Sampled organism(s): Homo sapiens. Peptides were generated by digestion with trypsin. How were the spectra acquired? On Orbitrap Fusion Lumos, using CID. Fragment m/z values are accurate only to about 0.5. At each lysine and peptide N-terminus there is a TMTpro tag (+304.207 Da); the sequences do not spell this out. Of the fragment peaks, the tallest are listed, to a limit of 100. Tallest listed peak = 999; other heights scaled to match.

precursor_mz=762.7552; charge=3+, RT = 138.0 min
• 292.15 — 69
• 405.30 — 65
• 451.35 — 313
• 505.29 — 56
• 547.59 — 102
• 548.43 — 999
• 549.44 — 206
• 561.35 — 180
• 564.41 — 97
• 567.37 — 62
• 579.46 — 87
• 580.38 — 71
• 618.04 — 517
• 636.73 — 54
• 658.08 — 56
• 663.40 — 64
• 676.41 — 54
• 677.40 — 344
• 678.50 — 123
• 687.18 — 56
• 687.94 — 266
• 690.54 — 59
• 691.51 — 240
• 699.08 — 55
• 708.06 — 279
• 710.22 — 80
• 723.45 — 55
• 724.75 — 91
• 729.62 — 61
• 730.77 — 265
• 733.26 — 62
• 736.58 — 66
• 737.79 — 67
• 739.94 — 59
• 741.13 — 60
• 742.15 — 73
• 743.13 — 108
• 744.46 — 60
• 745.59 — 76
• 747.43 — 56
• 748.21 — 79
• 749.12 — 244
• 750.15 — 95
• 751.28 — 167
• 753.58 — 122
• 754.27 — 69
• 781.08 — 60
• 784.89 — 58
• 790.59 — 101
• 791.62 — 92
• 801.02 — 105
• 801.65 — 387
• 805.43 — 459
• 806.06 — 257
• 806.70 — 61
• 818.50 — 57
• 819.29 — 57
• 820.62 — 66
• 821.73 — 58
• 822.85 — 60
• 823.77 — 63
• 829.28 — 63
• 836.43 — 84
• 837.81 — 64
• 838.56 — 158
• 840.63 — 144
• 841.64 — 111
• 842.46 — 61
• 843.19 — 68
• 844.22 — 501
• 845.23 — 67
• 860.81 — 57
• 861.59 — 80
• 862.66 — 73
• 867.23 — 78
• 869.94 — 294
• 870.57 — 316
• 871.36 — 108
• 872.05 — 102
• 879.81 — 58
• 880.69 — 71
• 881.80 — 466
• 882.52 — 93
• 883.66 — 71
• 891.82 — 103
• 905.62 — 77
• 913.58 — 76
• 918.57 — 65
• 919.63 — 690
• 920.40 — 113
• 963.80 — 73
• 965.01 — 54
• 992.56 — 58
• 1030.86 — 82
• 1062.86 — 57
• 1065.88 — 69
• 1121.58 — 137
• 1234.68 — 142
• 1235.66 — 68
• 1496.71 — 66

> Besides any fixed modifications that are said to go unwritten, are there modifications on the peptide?
No, none to report.

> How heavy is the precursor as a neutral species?
2285.244 Da, i.e. (m/z − 1.00728) × 3.

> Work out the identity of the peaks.
m/z 451.35: y1
m/z 548.43: y2
m/z 677.40: y3
m/z 790.59: y4
m/z 905.62: y5
m/z 861.59: b5
m/z 992.56: b6
m/z 1121.58: b7
m/z 561.35: b7(2+)
m/z 1234.68: b8
m/z 618.04: b8(2+)
m/z 691.51: b9(2+)
m/z 1496.71: b10
m/z 749.12: b10(2+)
m/z 805.43: b11(2+)
m/z 918.57: b13(2+)
m/z 549.44: y2 isotope
m/z 678.50: y3 isotope
m/z 1235.66: b8 isotope

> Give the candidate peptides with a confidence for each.
- LLDNTMEIFDIEPK (confidence 99%)

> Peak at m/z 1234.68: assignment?
It is b8 at m/z 1234.68: the first 8 residues (LLDNTMEI), charge 1+.